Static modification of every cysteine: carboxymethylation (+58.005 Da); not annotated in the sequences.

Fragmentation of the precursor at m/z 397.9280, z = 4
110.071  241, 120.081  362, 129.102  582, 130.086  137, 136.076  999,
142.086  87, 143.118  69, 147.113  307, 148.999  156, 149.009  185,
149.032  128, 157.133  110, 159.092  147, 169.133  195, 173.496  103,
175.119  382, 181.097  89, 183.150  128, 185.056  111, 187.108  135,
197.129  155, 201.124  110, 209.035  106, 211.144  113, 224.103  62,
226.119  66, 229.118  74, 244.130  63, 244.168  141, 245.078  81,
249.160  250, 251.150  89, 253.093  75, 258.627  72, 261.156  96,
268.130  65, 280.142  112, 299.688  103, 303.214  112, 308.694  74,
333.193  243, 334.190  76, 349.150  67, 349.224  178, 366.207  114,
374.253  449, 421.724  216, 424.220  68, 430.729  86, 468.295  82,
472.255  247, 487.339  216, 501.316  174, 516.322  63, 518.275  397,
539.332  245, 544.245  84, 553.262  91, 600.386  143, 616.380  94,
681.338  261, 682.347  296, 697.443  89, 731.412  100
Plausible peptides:
#1 DDM[Oxidation]HDVEDELAKR (confidence 99%)
Modifications: oxidation on M3 | Elemental formula: C63H101N19O27S | Theoretical neutral mass: 1587.6835 Da | Explained intensity: 22% | Cleavages seen: 7 of 12 | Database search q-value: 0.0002 | Protein's organism: Homo sapiens | Measured neutral mass: 1587.683 Da
Peaks accounted for:
| m/z | ion |
|---|---|
| 110.07 | Imm-H |
| 175.12 | y1 |
| 244.17 | y4^2 |
| 299.69 | y5-H2O^2 |
| 303.21 | y2 |
| 308.69 | y5^2 |
| 366.21 | y6^2 |
| 374.25 | y3 |
| 421.72 | y7-H2O^2 |
| 430.73 | y7^2 |
| 487.34 | y4 |
| 616.38 | y5 |
| 731.41 | y6 |

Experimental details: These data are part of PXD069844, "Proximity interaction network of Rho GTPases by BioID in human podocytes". The sample was obtained from Homo sapiens. Sample details: material: immortalized podocytes, streptavidin pulldown; treatment: BioID bait Rac1; genotype: nucleotide-free mutant. Digestion was done with trypsin. The instrument in this experiment was Orbitrap Fusion.